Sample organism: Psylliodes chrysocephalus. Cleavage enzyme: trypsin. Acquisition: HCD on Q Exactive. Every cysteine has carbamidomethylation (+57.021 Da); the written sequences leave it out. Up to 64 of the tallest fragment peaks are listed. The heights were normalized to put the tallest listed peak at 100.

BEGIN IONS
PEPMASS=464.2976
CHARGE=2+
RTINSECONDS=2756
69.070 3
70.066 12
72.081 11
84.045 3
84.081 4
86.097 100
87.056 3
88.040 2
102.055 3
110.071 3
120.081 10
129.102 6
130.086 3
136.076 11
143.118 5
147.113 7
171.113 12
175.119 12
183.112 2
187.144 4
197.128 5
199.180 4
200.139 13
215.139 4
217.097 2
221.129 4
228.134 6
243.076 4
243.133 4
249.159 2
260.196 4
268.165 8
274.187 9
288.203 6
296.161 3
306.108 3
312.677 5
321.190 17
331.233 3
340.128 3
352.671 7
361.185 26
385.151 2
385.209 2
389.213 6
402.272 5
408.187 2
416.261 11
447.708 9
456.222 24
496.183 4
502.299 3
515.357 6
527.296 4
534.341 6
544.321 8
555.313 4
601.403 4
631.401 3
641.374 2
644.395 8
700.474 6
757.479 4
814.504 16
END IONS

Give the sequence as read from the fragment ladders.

The precursor has m/z 464.2976 and charge 2+, which gives a neutral mass of 926.581 Da.

y series | from C-terminus | start H2O + H+ (19.018):
y1 147.113: +128.095 = K
y2 260.196: +113.083 = L/I
y3 331.233: +71.037 = A
y4 402.272: +71.039 = A
y5 515.357: +113.085 = L/I
y6 644.395: +129.038 = possibly E
y7 757.479: +113.084 = L/I
y8 814.504: +57.025 = G
MH+ minus the last y ion: 113.08 = L/I

Partial sequence: LGL[129.038 Da]LAALK. Leu and Ile weigh the same, so both are written L.

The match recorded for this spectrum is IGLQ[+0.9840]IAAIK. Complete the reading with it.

- Q[+0.9840]: calculated 129.043, observed 129.038
Calculated mass 926.580 Da; observed 926.581 Da.

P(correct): 99%
Fragment assignments: 84.081 is K-NH3 immonium | 86.097 is L/I immonium | 129.102 is y1-H2O+ | 130.086 is y1-NH3+ | 143.118 is a2+ | 147.113 is y1+ | 171.113 is b2+ | 260.196 is y2+ | 331.233 is y3+ | 385.209 is int Q[+0.9840]IAA | 402.272 is y4+ | 515.357 is y5+ | 644.395 is y6+ | 757.479 is y7+ | 814.504 is y8+